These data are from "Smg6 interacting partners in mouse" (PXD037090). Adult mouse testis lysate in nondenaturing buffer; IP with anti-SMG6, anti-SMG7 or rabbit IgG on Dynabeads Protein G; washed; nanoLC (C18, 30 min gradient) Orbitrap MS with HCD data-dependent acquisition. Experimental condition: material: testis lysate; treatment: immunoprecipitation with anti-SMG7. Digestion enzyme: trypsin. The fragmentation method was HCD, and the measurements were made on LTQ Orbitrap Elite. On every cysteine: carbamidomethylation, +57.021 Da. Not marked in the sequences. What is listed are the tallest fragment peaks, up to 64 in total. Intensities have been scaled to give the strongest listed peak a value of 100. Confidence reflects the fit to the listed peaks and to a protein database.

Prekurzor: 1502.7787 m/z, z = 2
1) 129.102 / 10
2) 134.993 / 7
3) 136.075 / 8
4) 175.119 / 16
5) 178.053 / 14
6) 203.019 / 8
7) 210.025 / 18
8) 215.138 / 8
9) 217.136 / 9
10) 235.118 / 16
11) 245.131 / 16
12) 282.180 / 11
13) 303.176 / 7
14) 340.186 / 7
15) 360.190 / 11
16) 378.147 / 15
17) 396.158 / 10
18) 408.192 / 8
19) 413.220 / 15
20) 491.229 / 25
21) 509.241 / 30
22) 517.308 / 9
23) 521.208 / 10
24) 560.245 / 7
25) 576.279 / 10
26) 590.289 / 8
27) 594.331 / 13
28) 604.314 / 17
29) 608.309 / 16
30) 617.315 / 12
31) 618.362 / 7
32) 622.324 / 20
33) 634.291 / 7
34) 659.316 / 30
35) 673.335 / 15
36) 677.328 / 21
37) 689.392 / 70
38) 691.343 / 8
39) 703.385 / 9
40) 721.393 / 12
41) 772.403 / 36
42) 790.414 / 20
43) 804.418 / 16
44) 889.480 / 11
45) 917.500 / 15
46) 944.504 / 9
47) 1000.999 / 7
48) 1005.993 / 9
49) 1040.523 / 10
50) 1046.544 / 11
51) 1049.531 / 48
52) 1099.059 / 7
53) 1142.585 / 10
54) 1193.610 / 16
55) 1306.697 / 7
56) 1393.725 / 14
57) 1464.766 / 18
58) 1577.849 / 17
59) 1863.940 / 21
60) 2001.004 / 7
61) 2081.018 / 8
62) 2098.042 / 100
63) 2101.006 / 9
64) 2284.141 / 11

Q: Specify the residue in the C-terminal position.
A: Arginine, symbol R.

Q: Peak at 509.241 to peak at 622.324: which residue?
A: Here the gap is 113.083, a match for leucine or isoleucine (L/I) with its residue mass of 113.084.

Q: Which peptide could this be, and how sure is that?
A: IMYTLVSVPHGNDIASLFELDATTLQR (prob. 0.99)

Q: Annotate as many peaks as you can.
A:
| m/z | ion |
|---|---|
| 136.075 | immonium Y |
| 175.119 | y1 |
| 215.138 | int TL |
| 217.136 | a2 |
| 235.118 | int PH |
| 245.131 | b2 |
| 303.176 | y2 |
| 378.147 | int MYT-H2O |
| 396.158 | int MYT |
| 408.192 | b3 |
| 491.229 | b4-H2O |
| 509.241 | b4 |
| 517.308 | y4 |
| 521.208 | int PHGND |
| 594.331 | a5 |
| 604.314 | b5-H2O |
| 618.362 | y5 |
| 622.324 | b5 |
| 634.291 | int PHGNDI |
| 689.392 | y6 |
| 703.385 | b6-H2O |
| 721.393 | b6 |
| 790.414 | b7-H2O |
| 804.418 | y7 |
| 889.480 | b8-H2O |
| 917.500 | y8 |
| 1000.999 | y18^2 |
| 1040.523 | y19-H2O^2 |
| 1046.544 | y9 |
| 1049.531 | y19^2 |
| 1099.059 | y20^2 |
| 1142.585 | y21^2 |
| 1193.610 | y10 |
| 1306.697 | y11 |
| 1393.725 | y12 |
| 1464.766 | y13 |
| 1577.849 | y14 |
| 1863.940 | y17 |
| 2001.004 | y18 |
| 2081.018 | y19-NH3 |
| 2098.042 | y19 |
| 2284.141 | y21 |

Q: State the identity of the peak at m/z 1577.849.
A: That's y14 at m/z 1577.849, in other words the last 14 residues (IASLFELDATTLQR), charge 1+.